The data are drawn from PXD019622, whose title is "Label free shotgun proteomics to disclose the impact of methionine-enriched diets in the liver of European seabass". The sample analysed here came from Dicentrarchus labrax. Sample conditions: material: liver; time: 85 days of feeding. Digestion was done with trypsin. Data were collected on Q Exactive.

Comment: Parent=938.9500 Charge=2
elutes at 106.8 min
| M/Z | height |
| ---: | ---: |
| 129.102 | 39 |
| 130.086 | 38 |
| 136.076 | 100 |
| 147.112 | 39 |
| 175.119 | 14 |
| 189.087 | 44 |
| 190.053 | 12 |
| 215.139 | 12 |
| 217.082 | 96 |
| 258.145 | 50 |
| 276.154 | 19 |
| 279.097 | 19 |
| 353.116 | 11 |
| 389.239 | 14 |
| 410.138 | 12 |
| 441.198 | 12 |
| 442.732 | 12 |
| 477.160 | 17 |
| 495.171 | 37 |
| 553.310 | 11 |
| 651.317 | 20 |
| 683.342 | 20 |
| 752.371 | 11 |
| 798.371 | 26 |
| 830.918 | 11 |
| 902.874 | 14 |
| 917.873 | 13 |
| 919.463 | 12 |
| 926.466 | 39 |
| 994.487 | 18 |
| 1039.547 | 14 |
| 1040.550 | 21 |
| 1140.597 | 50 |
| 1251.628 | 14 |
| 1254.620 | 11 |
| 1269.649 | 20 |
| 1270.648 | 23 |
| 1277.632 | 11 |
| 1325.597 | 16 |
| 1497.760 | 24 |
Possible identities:
* SEYDLETIKDMYLEK (99%)
Mods: none; Monoisotopic mass: 1875.8812 Da; Share of listed intensity explained: 79%; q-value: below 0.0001; Neutral mass: 1875.885 Da
Identified fragments:
immonium Y 136.076
b2 217.082
y2-H2O 258.145
y9 1140.597
a2 189.087
y7 926.466
y1-H2O 129.102
y1 147.112
y1-NH3 130.086
b4 495.171
y6 798.371
y12 1497.760
y10 13C 1270.648
y5 683.342
y10 1269.649
int YD 279.097
y2 276.154
b4-H2O 477.160
b11 1325.597
y8 1039.547
y3 389.239
y10-H2O 1251.628
int DMY 410.138
int TI 215.139
y13 2+ 830.918